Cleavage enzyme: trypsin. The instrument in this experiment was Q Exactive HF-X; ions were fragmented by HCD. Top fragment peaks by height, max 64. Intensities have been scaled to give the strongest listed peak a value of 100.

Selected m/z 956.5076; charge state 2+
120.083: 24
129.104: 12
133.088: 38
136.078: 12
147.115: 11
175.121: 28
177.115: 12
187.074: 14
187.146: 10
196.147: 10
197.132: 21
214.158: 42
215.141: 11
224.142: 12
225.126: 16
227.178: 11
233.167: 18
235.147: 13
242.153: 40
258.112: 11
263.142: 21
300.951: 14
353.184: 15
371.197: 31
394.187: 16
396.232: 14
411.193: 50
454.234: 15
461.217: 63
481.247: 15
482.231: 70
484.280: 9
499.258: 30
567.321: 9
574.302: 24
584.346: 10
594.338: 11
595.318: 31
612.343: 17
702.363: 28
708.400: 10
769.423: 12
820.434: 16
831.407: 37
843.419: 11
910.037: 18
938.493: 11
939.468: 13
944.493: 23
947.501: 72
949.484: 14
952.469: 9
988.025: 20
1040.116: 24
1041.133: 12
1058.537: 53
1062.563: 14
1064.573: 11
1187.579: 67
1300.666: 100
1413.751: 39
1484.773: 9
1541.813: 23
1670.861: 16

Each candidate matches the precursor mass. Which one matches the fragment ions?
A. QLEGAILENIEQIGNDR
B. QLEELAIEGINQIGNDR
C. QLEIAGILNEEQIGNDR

Answer: A
Tally of matched b and y ions: 16 for A, 8 for B and 13 for C.

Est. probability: 99%
Labelled peaks:
ion	m/z
y1	175.121
int(EG)	187.074
a2	214.158
b2-18	224.142
b2-17	225.126
int(IL)	227.178
b2	242.153
int(EQ)	258.112
b3-18	353.184
b3	371.197
b4-17	411.193
y4	461.217
b5-18	481.247
b5-17	482.231
int(IEQI)	484.280
b5	499.258
y5	574.302
a6	584.346
b6-18	594.338
b6-17	595.318
b6	612.343
y6	702.363
b7-17	708.400
y7	831.407
y8	944.493
p-18^2+	947.501
y9	1058.537
b10-17	1064.573
y10	1187.579
y11	1300.666
y12	1413.751
y14	1541.813
y15	1670.861